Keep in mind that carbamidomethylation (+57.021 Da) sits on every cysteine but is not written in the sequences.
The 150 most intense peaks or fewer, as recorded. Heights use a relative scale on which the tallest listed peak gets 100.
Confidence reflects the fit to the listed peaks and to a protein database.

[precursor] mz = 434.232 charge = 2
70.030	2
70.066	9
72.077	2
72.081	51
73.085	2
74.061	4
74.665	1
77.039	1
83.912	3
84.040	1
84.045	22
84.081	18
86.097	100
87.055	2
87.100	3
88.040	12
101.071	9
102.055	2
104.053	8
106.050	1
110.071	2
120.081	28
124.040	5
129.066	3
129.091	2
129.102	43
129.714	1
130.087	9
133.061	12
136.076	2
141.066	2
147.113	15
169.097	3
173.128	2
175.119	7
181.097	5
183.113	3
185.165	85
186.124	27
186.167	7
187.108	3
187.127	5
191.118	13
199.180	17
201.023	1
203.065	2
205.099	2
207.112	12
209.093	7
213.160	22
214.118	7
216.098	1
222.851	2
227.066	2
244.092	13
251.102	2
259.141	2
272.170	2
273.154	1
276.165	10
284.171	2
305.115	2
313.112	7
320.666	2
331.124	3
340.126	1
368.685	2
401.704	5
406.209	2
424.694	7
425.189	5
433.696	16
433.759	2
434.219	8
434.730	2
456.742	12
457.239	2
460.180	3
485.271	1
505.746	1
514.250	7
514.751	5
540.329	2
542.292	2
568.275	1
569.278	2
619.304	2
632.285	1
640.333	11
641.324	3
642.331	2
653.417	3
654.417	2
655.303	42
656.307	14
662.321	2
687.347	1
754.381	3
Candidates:
* IVSYETR (prob. 0.95)
Modified residues: none
Monoisotopic mass: 866.4498 Da
From protein: Uncharacterized protein (PSYICH_LOCUS5784, A0A9P0CVK7)
Species: Psylliodes chrysocephalus
Order not shown by the fragments: Y4-E5
Peak annotations:
y1 175.119
y2 276.165
y4 568.275
y5 655.303
y6 754.381
b2 213.160
y2-17 259.141
y6-18^2 368.685
a2 185.165
internal VS-18 169.097
internal VS 187.108
internal SY 251.102
imm. V 72.081
imm. T 74.061
imm. E-18 84.045
imm. L/I 86.097
imm. E 102.055
imm. Y 136.076
imm. V iso1 73.085
imm. L/I iso1 87.100
a2 iso1 186.167
y5 iso1 656.307

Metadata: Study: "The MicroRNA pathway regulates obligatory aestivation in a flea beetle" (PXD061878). The analysed material came from Psylliodes chrysocephalus. Experimental condition: material: whole body, adult females (pool of 4). Proteins were proteolysed with trypsin. The fragmentation method was HCD, and the measurements were made on Q Exactive.